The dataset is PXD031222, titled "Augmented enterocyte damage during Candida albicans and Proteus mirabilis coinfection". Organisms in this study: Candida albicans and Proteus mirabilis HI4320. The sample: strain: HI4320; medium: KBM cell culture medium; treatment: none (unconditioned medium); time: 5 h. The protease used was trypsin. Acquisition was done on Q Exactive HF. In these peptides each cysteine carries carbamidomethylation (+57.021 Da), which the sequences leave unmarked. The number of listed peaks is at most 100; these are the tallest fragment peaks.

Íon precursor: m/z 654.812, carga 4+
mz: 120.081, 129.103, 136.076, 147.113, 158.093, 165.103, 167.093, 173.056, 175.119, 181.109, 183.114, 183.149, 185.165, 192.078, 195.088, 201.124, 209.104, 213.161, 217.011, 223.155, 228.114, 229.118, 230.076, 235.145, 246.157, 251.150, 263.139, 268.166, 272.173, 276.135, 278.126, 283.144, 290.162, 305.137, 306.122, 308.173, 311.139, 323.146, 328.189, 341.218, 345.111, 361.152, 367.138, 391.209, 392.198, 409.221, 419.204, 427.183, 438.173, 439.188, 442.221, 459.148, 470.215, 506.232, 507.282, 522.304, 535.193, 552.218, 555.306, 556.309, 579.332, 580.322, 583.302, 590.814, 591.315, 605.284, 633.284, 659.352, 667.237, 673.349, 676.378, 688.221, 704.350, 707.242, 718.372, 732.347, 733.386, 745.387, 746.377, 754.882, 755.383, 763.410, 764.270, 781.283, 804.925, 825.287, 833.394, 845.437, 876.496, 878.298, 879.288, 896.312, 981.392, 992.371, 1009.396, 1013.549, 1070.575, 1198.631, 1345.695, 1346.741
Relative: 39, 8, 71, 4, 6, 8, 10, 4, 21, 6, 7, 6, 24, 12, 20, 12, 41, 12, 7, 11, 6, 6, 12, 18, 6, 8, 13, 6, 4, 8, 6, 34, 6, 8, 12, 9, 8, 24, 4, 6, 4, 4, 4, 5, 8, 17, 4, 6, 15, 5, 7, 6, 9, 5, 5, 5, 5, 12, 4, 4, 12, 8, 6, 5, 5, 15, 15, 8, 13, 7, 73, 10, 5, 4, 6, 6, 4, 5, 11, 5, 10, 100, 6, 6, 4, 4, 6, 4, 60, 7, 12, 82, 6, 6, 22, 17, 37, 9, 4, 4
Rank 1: AHNDNDGGDLVYFQGHISPGIYAR (0.99)
Mods: none | Formula: C115H166N34O37 | Share of listed intensity explained: 83% | Backbone bonds with an ion: 21 of 23 | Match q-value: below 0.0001 | Protein's organism: Proteus mirabilis | Precursor neutral mass: 2615.219 Da | Order not shown by the fragments: A1-H2
Ion assignments: y1 175.119 | y2 246.157 | y3 409.221 | y4 522.304 | y5 579.332 | y5++ 290.162 | y6 676.378 | y7 763.410 | y8 876.496 | y9 1013.549 | y9++ 507.282 | y10 1070.575 | y11 1198.631 | y12 1345.695 | y12++ 673.349 | y13++ 754.882 | b2 209.104 | b3 323.146 | b4 438.173 | b5 552.218 | b6 667.237 | b8 781.283 | b9 896.312 | b10 1009.396 | y1-NH3 158.093 | y3-H2O 391.209 | y3-NH3 392.198 | y6-NH3 659.352 | y7-NH3 746.377 | y11-H2O++ 590.814 | y11-NH3++ 591.315 | b3-H2O 305.137 | b3-NH3 306.122 | b5-NH3 535.193 | b7-NH3 707.242 | b8-NH3 764.270 | b9-H2O 878.298 | b9-NH3 879.288 | b10-NH3 992.371 | a2 181.109 | int GH-CO 167.093 | int DG 173.056 | int IS-H2O 183.114 | int LV-CO 185.165 | int GH 195.088 | int IS 201.124 | int LV 213.161 | int HI-CO 223.155 | int DL 229.118 | int ND 230.076 | int VY-CO 235.145 | int HI 251.150 | int VY 263.139 | int PGI 268.166 | int FQ 276.135 | int YF-CO 283.144 | int GHI 308.173 | int YF 311.139 | int DLV 328.189 | int HND 367.138 | int NDND 459.148 | int FQGH 470.215 | Imm-F 120.081 | Imm-Y 136.076 | y13++ iso1 755.383